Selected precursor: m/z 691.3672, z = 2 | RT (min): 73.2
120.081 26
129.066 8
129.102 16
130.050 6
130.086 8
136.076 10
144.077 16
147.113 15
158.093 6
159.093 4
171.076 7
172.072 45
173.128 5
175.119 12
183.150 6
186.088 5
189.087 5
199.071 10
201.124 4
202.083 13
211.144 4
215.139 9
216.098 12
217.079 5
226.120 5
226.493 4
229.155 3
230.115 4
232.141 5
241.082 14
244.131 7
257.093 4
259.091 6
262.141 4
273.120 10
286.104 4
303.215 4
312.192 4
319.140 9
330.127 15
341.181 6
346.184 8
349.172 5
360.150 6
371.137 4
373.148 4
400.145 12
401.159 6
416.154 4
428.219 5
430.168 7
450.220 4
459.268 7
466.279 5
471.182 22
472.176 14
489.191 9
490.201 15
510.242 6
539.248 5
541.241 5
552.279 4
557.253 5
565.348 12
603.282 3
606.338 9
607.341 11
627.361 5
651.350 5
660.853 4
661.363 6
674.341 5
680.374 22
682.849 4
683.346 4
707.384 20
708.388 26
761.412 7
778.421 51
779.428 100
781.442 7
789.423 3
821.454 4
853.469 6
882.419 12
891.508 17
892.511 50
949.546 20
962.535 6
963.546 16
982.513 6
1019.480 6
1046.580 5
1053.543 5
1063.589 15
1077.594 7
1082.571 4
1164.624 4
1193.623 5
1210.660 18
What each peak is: 120.081 -> imm F, 129.102 -> y1-18, 130.086 -> y1-17, 136.076 -> imm Y, 144.077 -> a1, 147.113 -> y1, 172.072 -> b1, 303.215 -> y2, 319.140 -> b2, 416.154 -> b3-17, 466.279 -> y3, 490.201 -> b4, 565.348 -> y4, 603.282 -> b5, 680.374 -> y5, 682.849 -> prec-17^2, 683.346 -> prec-17^2+i, 779.428 -> y6, 892.511 -> y7, 949.546 -> y8, 1046.580 -> y9-17, 1063.589 -> y9, 1193.623 -> y10-17, 1210.660 -> y10
Best hit: [+43.0058]-QFNGLVDVYRK - 90%
Modified residues: carbamylation on the N-terminus
Chemical formula: C62H96N18O18
Share of listed intensity explained: 42%
Bond coverage: 10 of 10
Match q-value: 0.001
Observed mass: 1380.720 Da
Residues the ladder does not order: none

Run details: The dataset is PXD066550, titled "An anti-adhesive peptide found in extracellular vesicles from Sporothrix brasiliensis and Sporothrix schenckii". Sample origin: Sporothrix sp. EVs lyophilized, bead-lysed in 8 M urea, reduced (DTT), alkylated (iodoacetamide), trypsin-digested, stage-tip desalted; nanoLC C18 90-min gradient on Orbitrap Exploris 480, DDA with HCD. The sample was digested using trypsin. Which instrument and fragmentation? Orbitrap Exploris 480 and HCD.